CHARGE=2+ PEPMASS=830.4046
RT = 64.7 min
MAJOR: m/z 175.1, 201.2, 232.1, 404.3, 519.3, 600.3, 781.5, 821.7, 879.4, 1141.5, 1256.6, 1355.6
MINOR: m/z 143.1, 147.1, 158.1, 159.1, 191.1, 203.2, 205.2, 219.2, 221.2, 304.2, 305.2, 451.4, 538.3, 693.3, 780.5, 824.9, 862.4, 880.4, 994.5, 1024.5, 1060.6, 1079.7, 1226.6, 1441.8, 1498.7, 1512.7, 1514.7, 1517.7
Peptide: (+304.21)-VDFDWGFQEGR
Probability correct: 99%
PTMs: an iTRAQ 8-plex tag on the N-terminus; Monoisotopic mass: 1658.7996 Da; Mass error: -3.0 ppm; Share of listed intensity explained: 59%; Bond coverage: 8 of 10; Observed mass: 1658.795 Da; Residues the ladder does not order: F7-E9
Assigned peaks:
m/z 175.1: y(1)
m/z 232.1: y(2)
m/z 693.3: y(6)
m/z 879.4: y(7)
m/z 994.5: y(8)
m/z 1141.5: y(9)
m/z 1256.6: y(10)
m/z 404.3: b(1)
m/z 519.3: b(2)
m/z 781.5: b(4)
m/z 1024.5: b(6)
m/z 158.1: y(1)-NH3
m/z 862.4: y(7)-NH3
m/z 821.7: parent-H2O++
m/z 159.1: Imm-W
m/z 880.4: y(7) isotope

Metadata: Organism: Vitis vinifera. Conditions of this sample: strain: 41B embryogenic cell line; material: nuclei of embryogenic suspension cells; medium: half-strength MS medium with glycerol, maltose and naphthoxyacetic acid; extract: NaCl fraction (nucleosolic proteins); itraq mix: wild type (4 channels) and VvMSA-RNAi (4 channels). Protease used: trypsin. Instrument | LTQ Orbitrap Velos. The fragment scans are low resolution (about ±0.5 m/z).